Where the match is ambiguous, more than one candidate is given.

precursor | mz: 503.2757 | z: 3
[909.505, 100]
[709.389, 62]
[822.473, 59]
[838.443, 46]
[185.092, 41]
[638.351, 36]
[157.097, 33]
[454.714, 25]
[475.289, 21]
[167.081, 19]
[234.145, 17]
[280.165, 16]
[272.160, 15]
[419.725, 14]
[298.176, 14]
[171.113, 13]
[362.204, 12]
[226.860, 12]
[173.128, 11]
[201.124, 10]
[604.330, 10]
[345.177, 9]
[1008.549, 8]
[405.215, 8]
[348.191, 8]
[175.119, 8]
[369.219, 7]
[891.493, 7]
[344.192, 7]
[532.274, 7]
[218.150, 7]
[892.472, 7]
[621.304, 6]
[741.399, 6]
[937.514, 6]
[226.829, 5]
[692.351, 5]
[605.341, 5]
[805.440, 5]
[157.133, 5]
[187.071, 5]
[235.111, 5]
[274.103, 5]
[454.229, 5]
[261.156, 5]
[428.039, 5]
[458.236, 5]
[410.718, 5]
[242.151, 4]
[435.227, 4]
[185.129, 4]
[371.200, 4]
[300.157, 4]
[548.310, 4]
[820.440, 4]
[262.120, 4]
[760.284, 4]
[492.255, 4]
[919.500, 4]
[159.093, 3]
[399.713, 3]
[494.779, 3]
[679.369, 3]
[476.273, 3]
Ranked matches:
1) LGESIAVPHGTVEAK [99%]
Calculated mass: 1506.8042 Da
Error: +0.7 ppm
Cleavages seen: 8 of 14
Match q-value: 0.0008
Protein match: PTS system mannitol-specific EIICBA component (mtlA, P00550)
Termini: one end was not made by the enzyme
Identified fragments: 171.113 is b2; 201.124 is y2-NH3; 218.150 is y2; 272.160 is a3; 300.157 is b3; 371.200 is y7++; 410.718 is y8-H2O++; 419.725 is y8++; 604.330 is y6; 741.399 is y7; 820.440 is y8-H2O; 838.443 is y8; 919.500 is y9-H2O; 937.514 is y9; 1008.549 is y10

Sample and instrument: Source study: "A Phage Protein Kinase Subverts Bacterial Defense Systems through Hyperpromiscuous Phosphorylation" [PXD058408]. The sample is from Escherichia coli. The sample: material: cells. Protease for the digest: trypsin. Note that fragmentation was by HCD.